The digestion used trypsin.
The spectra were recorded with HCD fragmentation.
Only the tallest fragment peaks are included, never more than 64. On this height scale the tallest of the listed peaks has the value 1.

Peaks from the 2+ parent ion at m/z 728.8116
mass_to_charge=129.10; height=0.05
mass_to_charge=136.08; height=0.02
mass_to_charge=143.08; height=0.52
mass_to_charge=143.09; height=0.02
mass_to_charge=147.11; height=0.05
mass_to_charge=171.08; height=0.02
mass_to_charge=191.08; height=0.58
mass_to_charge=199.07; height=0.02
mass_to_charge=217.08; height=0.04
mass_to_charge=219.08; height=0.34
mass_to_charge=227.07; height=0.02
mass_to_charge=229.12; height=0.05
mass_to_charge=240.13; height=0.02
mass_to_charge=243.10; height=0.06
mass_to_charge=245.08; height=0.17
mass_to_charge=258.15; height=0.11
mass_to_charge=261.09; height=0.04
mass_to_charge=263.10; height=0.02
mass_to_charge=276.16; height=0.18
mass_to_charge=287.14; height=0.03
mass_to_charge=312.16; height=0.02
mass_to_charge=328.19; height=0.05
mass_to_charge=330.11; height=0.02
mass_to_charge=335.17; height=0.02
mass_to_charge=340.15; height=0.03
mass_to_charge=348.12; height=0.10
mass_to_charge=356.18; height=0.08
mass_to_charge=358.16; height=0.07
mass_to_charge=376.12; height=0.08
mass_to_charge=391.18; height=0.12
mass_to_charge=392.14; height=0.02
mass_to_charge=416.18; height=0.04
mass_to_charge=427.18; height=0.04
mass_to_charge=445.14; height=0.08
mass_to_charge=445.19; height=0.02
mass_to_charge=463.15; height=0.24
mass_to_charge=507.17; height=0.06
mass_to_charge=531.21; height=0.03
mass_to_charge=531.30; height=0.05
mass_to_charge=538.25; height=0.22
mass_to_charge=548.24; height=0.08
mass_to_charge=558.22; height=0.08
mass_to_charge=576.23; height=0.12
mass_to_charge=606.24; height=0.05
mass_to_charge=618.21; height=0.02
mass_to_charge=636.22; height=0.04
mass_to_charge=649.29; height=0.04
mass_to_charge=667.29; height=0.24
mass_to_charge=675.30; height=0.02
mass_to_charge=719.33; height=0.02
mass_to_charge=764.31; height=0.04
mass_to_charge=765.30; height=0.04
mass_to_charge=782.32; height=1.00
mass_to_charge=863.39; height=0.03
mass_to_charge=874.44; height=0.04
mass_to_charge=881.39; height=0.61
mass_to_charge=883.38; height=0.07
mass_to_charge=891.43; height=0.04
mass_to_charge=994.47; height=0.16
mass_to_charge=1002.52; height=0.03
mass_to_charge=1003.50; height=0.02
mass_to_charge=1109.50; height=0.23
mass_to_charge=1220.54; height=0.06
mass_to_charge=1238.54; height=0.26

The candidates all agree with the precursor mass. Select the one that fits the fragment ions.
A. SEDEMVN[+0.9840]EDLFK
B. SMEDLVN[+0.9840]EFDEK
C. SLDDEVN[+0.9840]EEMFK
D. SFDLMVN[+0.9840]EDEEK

Answer: B

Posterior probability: 99%
Peak identities: 129.10: y1-H2O, 147.11: y1, 191.08: a2, 217.08: internal-ED-CO, 219.08: b2, 227.07: internal-ED-H2O, 229.12: internal-DL, 245.08: internal-ED, 258.15: y2-H2O, 261.09: internal-ME, 263.10: internal-FD, 276.16: y2, 328.19: internal-DLV, 330.11: b3-H2O, 340.15: internal-EDL-H2O, 348.12: b3, 358.16: internal-EDL, 376.12: internal-MED, 391.18: y3, 392.14: internal-N[+0.9840]EF, 445.14: b4-H2O, 463.15: b4, 507.17: internal-N[+0.9840]EFD, 538.25: y4, 548.24: a5, 558.22: b5-H2O, 576.23: b5, 649.29: y5-H2O, 667.29: y5, 675.30: b6, 764.31: y6-H2O, 765.30: y6-NH3, 782.32: y6, 863.39: y7-H2O, 881.39: y7, 994.47: y8, 1109.50: y9, 1220.54: y10-H2O, 1238.54: y10